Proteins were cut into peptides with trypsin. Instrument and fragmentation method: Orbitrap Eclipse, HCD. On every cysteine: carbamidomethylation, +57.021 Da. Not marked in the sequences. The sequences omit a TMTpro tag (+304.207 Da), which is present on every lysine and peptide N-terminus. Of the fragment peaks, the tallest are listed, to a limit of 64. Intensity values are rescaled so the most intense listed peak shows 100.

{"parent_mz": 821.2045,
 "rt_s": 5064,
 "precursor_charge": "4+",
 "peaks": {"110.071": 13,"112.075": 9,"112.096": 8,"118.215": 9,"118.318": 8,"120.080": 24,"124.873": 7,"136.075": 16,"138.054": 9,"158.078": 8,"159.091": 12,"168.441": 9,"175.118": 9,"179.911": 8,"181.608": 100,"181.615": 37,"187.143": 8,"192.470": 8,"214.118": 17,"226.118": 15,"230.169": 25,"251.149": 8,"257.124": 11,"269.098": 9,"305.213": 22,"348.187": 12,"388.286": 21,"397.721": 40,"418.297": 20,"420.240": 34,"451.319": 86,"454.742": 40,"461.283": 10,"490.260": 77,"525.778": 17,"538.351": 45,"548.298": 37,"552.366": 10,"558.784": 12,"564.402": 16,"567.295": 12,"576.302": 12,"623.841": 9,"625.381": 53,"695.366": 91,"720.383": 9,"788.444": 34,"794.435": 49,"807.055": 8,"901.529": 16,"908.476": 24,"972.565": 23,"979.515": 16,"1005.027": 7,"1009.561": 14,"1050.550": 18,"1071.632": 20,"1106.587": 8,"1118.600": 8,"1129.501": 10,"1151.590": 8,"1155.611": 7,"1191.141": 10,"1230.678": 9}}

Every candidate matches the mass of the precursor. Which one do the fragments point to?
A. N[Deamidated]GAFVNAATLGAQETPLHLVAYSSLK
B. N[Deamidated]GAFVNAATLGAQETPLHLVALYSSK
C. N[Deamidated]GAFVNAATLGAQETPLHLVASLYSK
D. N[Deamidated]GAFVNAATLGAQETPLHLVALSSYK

Option B. For the b and y ions, the match counts are 16 for A, 18 for B, 16 for C and 16 for D.

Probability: 99%
Peak identities:
- imm H, 110.071
- imm F, 120.080
- imm Y, 136.075
- int. VN, 214.118
- int. LH, 251.149
- int. NAA, 257.124
- tag ion, 305.213
- b1, 420.240
- y1, 451.319
- int. PLHL, 461.283
- y2, 538.351
- b3, 548.298
- y3, 625.381
- b4, 695.366
- y4, 788.444
- b5, 794.435
- y5, 901.529
- b6, 908.476
- y6, 972.565
- b7, 979.515
- y16^2+, 1009.561
- b8, 1050.550
- y7, 1071.632
- b9, 1151.590
- b20^2+, 1155.611
- b21^2+, 1191.141